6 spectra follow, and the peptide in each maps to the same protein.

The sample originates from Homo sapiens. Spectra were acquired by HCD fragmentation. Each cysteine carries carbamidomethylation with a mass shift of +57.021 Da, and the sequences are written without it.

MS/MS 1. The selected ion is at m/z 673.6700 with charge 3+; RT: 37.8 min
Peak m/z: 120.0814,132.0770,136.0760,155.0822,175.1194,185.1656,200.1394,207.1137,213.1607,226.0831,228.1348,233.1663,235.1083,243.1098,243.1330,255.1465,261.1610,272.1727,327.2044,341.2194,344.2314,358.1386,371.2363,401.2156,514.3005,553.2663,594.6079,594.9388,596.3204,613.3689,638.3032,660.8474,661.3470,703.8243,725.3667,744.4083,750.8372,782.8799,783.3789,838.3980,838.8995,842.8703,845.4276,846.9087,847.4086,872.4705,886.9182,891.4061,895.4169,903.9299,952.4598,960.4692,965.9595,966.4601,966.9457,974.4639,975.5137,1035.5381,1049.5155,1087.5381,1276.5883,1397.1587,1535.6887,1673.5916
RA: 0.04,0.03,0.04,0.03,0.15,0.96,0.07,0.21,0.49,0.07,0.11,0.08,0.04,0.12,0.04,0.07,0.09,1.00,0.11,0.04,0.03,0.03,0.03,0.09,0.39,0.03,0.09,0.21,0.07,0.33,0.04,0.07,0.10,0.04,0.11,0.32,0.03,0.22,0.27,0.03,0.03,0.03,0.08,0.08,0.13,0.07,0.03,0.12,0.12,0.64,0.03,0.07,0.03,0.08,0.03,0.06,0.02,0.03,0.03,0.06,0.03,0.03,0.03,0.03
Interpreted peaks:
175.12: y1
272.17: y2
401.22: y3
514.30: y4
613.37: y5
744.41: y6
872.47: y7
1035.54: y8
596.32: y9^2
660.85: y10^2
725.37: y11^2
782.88: y12^2
846.91: y13^2
903.93: y14^2
960.47: y15^2
213.16: b2
327.20: b3
638.30: b10^2
703.82: b11^2
255.15: y2-NH3
838.40: y13-NH3^2
895.42: y14-NH3^2
553.27: b5-NH3
966.46: b8-H2O
185.17: a2
200.14: int LN-CO
228.13: int LN
243.11: int NQ
243.13: int LE
358.14: int NQD
136.08: Y immonium
661.35: y10^2 M+1
783.38: y12^2 M+1
838.90: y13-NH3^2 M+1
847.41: y13^2 M+1
Peptide call: VLNQDEERYQMVLEPR, probability 99%

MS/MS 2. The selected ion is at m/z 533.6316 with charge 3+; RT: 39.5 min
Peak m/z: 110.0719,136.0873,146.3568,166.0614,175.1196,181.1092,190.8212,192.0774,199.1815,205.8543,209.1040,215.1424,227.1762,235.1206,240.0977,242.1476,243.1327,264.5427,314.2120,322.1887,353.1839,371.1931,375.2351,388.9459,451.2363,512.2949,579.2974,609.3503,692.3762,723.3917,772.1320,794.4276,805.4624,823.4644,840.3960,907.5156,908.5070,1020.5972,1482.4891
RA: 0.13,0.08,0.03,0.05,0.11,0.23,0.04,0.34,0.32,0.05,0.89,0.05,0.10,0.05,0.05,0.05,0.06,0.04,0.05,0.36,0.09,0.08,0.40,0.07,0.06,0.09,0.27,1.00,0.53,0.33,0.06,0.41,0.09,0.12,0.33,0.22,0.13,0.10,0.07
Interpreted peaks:
175.12: y1
375.24: y3
512.29: y4
609.35: y5
723.39: y6
794.43: y7
907.52: y8
1020.60: y9
209.10: b2
322.19: b3
451.24: b4
579.30: b5
692.38: b6
805.46: b7
181.11: a2
199.18: int LL-CO
227.18: int LL
235.12: int PH
243.13: int LE
353.18: int LEQ-H2O
371.19: int LEQ
110.07: H immonium
Peptide call: AHLEQLLANPHSLR, probability 99%

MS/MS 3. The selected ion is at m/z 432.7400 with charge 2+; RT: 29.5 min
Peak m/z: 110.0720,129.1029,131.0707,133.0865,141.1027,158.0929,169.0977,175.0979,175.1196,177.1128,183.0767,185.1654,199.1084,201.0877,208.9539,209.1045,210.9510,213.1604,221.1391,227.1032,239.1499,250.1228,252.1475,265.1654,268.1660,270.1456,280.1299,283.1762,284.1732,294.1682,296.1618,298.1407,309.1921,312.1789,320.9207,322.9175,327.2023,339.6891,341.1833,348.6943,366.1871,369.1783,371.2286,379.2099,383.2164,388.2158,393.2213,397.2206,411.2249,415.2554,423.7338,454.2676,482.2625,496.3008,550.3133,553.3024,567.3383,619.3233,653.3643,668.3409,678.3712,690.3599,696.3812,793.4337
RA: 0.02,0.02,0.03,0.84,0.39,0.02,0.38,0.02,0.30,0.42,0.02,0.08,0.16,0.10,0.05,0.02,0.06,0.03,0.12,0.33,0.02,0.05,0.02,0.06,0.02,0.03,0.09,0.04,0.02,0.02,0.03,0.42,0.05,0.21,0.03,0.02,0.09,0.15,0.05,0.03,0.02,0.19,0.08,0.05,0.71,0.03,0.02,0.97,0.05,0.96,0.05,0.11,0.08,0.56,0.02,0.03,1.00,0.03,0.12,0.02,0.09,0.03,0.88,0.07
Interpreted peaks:
175.12: y1
312.18: y2
383.22: y3
496.30: y4
567.34: y5
284.17: y5^2
696.38: y6
348.69: y6^2
793.43: y7
397.22: y7^2
169.10: b2
298.14: b3
369.18: b4
482.26: b5
553.30: b6
690.36: b7
158.09: y1-NH3
294.17: y2-H2O
366.19: y3-NH3
550.31: y5-NH3
678.37: y6-H2O
339.69: y6-H2O^2
388.22: y7-H2O^2
280.13: b3-H2O
141.10: a2
270.15: a3
341.18: a4
454.27: a5
423.73: parent-H2O^2
183.08: int EA-H2O
199.11: int PE-CO
201.09: int EA
209.10: int AH
227.10: int PE
411.22: int PEAI
619.32: int PEAIAH
110.07: H immonium
Peptide call: APEAIAHR, probability 99%

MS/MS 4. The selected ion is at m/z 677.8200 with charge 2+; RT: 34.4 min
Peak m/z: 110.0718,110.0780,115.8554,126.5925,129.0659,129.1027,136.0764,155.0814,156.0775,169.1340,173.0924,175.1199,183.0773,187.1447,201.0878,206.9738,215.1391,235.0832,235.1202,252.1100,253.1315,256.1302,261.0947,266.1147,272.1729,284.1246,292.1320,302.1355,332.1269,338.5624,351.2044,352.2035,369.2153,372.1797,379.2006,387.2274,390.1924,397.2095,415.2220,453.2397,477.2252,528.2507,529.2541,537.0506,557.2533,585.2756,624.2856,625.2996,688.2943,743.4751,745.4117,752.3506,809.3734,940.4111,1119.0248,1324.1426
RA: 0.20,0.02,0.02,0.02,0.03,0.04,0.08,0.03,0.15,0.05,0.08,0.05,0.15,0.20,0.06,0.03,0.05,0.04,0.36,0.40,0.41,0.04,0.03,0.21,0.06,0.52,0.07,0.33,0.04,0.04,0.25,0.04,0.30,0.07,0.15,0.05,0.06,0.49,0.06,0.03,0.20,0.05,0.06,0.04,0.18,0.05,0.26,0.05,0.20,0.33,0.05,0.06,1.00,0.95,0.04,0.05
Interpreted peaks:
156.08: y1
253.13: y2
390.19: y3
477.23: y4
624.29: y5
752.35: y6
809.37: y7
940.41: y8
201.09: b2
302.14: b3
415.22: b4
235.12: y2-H2O
372.18: y3-H2O
183.08: b2-H2O
284.12: b3-H2O
397.21: b4-H2O
528.25: b5-H2O
585.28: b6-H2O
173.09: a2
387.23: a4
187.14: int TI-CO
215.14: int TI
110.07: H immonium
Peptide call: EATIMGQFSHPH, probability 90%

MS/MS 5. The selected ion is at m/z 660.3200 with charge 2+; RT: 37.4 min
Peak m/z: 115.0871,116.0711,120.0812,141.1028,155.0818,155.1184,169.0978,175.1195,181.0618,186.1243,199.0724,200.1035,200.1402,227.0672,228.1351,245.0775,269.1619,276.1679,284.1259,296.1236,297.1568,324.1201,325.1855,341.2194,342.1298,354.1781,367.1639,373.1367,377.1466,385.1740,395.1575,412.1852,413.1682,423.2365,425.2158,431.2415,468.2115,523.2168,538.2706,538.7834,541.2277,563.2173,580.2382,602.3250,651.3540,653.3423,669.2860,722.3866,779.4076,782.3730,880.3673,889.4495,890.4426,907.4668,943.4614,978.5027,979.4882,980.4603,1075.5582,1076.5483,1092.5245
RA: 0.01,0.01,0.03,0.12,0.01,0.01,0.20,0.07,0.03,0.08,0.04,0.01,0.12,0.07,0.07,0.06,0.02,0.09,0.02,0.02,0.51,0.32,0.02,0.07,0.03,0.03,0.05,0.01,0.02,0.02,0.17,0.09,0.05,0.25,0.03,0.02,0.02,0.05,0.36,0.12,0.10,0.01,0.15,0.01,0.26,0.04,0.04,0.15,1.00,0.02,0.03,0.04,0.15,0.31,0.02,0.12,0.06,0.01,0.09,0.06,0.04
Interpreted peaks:
175.12: y1
276.17: y2
423.24: y3
651.35: y5
722.39: y6
779.41: y7
907.47: y8
978.50: y9
1075.56: y10
245.08: b2
342.13: b3
413.17: b4
541.23: b5
669.29: b7
782.37: b8
889.45: y8-H2O
890.44: y8-NH3
227.07: b2-H2O
324.12: b3-H2O
395.16: b4-H2O
523.22: b5-H2O
580.24: b6-H2O
880.37: b9-NH3
385.17: a4
141.10: int PA-CO
169.10: int PA
200.10: int AQ
284.13: int DPA
297.16: int PAQ
354.18: int PAQG
412.19: int DPAQ
425.22: int PAQGA
120.08: F immonium
Peptide call: EDPAQGALDFTR, probability 99%

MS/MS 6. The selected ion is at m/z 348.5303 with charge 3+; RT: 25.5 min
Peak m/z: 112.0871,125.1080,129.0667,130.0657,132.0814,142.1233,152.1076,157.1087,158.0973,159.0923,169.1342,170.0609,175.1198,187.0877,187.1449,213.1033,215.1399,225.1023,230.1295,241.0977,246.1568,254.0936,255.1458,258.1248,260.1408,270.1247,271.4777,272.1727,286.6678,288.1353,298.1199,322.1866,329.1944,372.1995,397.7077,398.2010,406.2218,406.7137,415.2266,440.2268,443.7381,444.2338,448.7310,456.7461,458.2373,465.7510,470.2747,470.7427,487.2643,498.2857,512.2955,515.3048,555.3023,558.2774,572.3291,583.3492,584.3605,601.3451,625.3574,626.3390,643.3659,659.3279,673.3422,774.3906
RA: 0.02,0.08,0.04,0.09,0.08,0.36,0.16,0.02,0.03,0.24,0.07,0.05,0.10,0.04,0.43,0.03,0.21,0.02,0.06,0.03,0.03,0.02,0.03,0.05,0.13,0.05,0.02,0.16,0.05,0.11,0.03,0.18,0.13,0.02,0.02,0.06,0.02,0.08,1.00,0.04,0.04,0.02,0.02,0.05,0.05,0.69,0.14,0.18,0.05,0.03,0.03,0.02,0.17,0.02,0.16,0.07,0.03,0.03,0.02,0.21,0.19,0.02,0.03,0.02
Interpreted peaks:
175.12: y1
272.17: y2
515.30: y4
572.33: y5
286.67: y5^2
643.37: y6
322.19: y6^2
415.23: y7^2
465.75: y8^2
215.14: b2
157.11: y1-H2O
255.15: y2-NH3
498.29: y4-NH3
555.30: y5-NH3
625.36: y6-H2O
626.34: y6-NH3
406.22: y7-H2O^2
406.71: y7-NH3^2
456.75: y8-H2O^2
187.14: a2
129.07: int AG
230.13: int WA-CO
258.12: int WA
260.14: int TW-CO
270.12: int TW-H2O
288.14: int TW
372.20: int AGSR
112.09: R-NH3 immonium
159.09: W immonium
Peptide call: LTWAGSRPR, probability 99%

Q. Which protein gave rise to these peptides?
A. Ephrin type-A receptor 1 (EPHA1, P21709).

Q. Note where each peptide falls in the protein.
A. LTWAGSRPR (465-473), VLNQDEERYQMVLEPR (485-500), EDPAQGALDFTR (606-617), EATIMGQFSHPH (673-684), APEAIAHR (794-801), AHLEQLLANPHSLR (878-891).

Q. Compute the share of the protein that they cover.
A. Covered: 71 of 976 residues = 7%.